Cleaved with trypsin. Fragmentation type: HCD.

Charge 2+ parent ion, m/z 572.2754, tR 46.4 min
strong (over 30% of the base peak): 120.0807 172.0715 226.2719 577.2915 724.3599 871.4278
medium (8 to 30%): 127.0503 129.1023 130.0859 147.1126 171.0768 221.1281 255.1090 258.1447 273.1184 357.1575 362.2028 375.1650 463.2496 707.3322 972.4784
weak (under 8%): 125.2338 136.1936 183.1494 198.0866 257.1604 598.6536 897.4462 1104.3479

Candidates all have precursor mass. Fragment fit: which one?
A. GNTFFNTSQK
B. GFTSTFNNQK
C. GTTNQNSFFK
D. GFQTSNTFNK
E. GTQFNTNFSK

Best fit: A
Matched b and y ions per candidate: 9 for A, 1 for B, 1 for C, 1 for D and 1 for E.

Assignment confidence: 0.99
Peak annotations: 724.36 = y6 | 120.08 = immonium F | 577.29 = y5 | 172.07 = b2 | 871.43 = y7 | 255.11 = b3-H2O | 129.10 = y1-H2O | 972.48 = y8 | 707.33 = y6-NH3 | 362.20 = y3 | 147.11 = y1 | 273.12 = b3 | 463.25 = y4 | 258.14 = y2-NH3 | 130.09 = y1-NH3 | 257.16 = y2-H2O